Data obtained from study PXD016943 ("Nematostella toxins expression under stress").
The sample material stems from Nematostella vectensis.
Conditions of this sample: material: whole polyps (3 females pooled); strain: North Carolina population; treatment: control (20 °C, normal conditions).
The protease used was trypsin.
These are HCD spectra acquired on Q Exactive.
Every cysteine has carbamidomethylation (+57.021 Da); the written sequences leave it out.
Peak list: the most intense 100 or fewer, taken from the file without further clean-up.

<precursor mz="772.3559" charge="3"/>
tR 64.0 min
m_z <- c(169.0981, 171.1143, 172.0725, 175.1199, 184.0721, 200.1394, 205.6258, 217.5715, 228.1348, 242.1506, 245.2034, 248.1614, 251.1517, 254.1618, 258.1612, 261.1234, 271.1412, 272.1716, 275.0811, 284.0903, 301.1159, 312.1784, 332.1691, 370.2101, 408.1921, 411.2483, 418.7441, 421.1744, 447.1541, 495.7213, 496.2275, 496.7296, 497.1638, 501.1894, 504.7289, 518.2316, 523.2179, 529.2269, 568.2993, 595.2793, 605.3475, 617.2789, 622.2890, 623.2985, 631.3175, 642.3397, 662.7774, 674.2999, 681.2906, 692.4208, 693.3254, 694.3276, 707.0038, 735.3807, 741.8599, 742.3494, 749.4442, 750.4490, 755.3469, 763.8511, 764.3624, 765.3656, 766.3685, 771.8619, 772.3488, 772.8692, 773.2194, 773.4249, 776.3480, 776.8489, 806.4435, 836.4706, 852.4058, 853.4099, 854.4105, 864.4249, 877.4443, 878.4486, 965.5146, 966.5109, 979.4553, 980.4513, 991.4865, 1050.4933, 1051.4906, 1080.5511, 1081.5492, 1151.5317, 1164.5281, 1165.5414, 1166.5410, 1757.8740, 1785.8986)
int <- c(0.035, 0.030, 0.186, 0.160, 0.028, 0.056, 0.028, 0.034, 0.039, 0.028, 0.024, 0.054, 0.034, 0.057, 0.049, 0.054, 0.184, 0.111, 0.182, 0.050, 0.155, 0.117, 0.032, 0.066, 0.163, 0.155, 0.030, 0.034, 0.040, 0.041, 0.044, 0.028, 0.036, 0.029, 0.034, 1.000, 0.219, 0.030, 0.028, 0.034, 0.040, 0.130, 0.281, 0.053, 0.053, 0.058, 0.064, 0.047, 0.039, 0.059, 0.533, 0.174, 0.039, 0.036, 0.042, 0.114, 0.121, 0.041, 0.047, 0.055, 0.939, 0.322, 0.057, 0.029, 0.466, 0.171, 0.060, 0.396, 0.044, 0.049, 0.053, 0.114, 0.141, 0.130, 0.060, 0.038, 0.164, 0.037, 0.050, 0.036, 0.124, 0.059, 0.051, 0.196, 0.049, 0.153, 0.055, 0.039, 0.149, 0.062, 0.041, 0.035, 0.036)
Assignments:
internal AV: 171.1143
internal QV-CO: 200.1394
internal QV: 228.1348
internal AAV: 242.1506
y2: 248.1614
internal LH: 251.1517
b3: 271.1412
internal NC: 275.0811
internal DAN: 301.1159
b4: 370.2101
y3: 408.1921
internal HDED: 497.1638
y4: 523.2179
y5: 622.2890
y6: 693.3254
y6 iso1: 694.3276
b7: 735.3807
y7: 764.3624
y7 iso1: 765.3656
y7 iso2: 766.3685
parent^3: 772.3488
b14^2: 776.3480
b14^2 iso1: 776.8489
b8: 864.4249
y8: 877.4443
y8 iso1: 878.4486
b9: 979.4553
b9 iso1: 980.4513
y9: 991.4865
b10: 1050.4933
b10 iso1: 1051.4906
y10: 1151.5317
b11: 1164.5281
b11 iso1: 1165.5414
b11 iso2: 1166.5410
Assignment: AAQVLHDEDANCNLAAVDCTK, probability 99%
Modified residues: only the fixed ones; Calculated mass: 2314.0318 Da; Mass error: +6.1 ppm; Explained intensity: 51%; Protein: Thioredoxin domain-containing protein (NEMVEDRAFT_v1g242783, A7S4E7); Location: 161-181; Precursor neutral mass: 2314.046 Da; Order taken from the database: A1-Q3, L5-D7, T20-K21